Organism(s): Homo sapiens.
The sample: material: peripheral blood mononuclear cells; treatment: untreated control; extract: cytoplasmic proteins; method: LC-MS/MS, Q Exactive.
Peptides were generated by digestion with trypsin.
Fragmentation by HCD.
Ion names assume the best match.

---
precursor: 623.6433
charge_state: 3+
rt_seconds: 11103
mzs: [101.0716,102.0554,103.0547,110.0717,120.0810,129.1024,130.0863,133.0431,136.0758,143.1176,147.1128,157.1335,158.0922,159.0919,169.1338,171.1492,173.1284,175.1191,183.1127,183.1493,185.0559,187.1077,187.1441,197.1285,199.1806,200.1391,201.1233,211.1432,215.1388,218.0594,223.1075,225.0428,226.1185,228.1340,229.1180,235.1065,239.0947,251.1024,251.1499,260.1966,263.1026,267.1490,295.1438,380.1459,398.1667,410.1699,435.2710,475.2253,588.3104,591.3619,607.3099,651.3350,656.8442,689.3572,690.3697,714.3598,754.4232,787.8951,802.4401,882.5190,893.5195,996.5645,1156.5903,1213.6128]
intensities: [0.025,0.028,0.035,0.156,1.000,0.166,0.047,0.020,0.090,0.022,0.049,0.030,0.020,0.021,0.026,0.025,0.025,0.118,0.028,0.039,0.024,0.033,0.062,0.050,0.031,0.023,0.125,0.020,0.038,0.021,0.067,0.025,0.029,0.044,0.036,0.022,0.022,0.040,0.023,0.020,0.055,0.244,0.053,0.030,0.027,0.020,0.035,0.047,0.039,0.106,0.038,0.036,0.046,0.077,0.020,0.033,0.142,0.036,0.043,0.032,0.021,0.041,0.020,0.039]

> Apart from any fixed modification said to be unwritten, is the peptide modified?
Yes, this peptide has carbamidomethylation on C7.

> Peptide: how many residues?
It has 15 residues.

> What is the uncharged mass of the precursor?
The calculation (m/z − 1.00728) × 3 returns 1867.908 Da.

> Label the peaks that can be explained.
120.0810 immonium F, 133.0431 immonium C(cam), 136.0758 immonium Y, 158.0922 y1-NH3, 175.1191 y1, 218.0594 GC(cam) internal, 235.1065 FD-CO internal, 263.1026 FD internal, 267.1490 a2, 295.1438 b2, 410.1699 FFD internal, 435.2710 y3, 591.3619 y5, 607.3099 y10 2+, 656.8442 y11 2+, 714.3598 y12 2+, 754.4232 y6, 787.8951 y13 2+, 882.5190 y7, 996.5645 y8, 1156.5903 y9, 1213.6128 y10

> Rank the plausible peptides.
FFFDVGC(cam)NKYGVFLR 0.99

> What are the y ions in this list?
y1, y3, y5, y6, y7, y8, y9, y10, y11, y12 and y13.

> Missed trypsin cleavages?
1, namely after K9.